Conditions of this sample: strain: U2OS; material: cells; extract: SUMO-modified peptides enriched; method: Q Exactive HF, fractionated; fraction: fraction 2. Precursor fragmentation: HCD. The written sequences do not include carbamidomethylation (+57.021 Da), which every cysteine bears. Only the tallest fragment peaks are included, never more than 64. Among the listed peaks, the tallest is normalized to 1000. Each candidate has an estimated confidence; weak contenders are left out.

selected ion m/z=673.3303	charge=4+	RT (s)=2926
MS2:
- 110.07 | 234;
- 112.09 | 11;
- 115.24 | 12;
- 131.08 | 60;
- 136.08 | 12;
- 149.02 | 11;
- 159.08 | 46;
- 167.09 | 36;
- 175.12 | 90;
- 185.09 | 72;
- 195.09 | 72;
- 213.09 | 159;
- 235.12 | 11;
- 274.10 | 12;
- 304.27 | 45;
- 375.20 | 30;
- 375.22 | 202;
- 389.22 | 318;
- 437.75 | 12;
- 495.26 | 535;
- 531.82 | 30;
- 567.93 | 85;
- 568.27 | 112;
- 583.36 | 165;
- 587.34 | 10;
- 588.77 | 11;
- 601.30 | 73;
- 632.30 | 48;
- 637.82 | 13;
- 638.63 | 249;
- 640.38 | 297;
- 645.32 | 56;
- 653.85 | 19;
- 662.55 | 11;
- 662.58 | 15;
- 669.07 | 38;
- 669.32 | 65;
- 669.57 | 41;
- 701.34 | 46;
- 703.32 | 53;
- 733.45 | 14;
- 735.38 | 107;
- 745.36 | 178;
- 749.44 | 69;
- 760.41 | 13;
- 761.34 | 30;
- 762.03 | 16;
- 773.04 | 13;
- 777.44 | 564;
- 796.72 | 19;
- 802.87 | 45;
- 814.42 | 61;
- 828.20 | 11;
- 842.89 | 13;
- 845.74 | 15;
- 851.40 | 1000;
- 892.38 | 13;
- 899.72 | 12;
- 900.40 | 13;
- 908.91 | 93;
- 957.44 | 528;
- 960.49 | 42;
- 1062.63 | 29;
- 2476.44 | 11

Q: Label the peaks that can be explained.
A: [(851.40, "y14^2+"), (777.44, "b7"), (495.26, "b9^2+"), (957.44, "y16^2+"), (389.22, "b7^2+"), (640.38, "b6"), (638.63, "y16^3+"), (110.07, "imm. H"), (745.36, "y12^2+"), (583.36, "b5"), (213.09, "internal PD"), (568.27, "y14^3+ isotope"), (908.91, "y15^2+"), (175.12, "y1"), (567.93, "y14^3+"), (601.30, "b11^2+"), (185.09, "internal PD-28"), (195.09, "internal GH"), (749.44, "a7"), (669.32, "parent-17^4+ isotope"), (645.32, "y10^2+"), (703.32, "y18^3+"), (632.30, "y5"), (701.34, "b13^2+"), (802.87, "y13^2+"), (669.57, "parent-17^4+ 2nd isotope"), (669.07, "parent-17^4+"), (167.09, "internal GH-28"), (375.20, "y3"), (761.34, "y6"), (892.38, "y7"), (900.40, "y15-17^2+"), (842.89, "y14-17^2+"), (760.41, "b7-17"), (437.75, "b8^2+"), (235.12, "internal HP"), (112.09, "imm. R-17"), (588.77, "y9^2+")]

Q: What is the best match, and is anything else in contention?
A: RLLAEGHPDPDAELQRMEQEAER, secure